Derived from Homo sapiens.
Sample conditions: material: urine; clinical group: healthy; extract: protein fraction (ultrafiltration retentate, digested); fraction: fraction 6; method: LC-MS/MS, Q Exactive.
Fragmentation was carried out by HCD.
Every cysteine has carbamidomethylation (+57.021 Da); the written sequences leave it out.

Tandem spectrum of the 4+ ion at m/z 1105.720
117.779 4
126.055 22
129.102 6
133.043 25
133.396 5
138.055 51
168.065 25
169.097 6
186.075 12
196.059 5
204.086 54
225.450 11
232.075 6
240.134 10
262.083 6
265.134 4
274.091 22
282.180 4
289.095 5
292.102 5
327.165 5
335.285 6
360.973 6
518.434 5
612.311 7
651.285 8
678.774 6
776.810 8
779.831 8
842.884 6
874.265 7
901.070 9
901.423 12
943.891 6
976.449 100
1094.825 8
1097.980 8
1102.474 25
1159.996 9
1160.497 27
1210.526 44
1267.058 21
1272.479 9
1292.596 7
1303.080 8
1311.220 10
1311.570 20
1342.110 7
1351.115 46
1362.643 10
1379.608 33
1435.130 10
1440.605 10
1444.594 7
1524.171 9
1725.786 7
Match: ASVCAPCHASCATCQGPALTDCLSCPSHASLDPVEQTCSR as its M+1 isotope
Confidence: 0.90
Other contenders: -
Modifications: only the fixed ones | Formula: C174H280N56O65S7 | Share of listed intensity explained: 52% | Backbone bonds with an ion: 10 of 39 | Protein match: Furin (FURIN, P09958) | Protein positions: 638-677 | Protein's organism: Homo sapiens | Precursor neutral mass: 4418.851 Da (M+1 peak) | Order not fixed by the main ion series: A1-A12, T13-Q15, P17-A18, C22-H28, A29-D32, P33-E35, Q36-R40
Interpreted peaks: 133.043 is imm. C(cam), 169.097 is AP internal, 232.075 is CA internal, 240.134 is b3-H2O, 262.083 is TC internal, 282.180 is PAL internal, 289.095 is CQ internal, 651.285 is y5, 901.070 is y24+++, 943.891 is b18++, 976.449 is y8, 1102.474 is y19++, 1159.996 is y20++, 1160.497 is y20++ M+1, 1210.526 is y21++, 1267.058 is y22++, 1272.479 is b12, 1342.110 is y24-H2O++, 1351.115 is y24++, 1362.643 is y12, 1379.608 is y25++, 1435.130 is y26-NH3++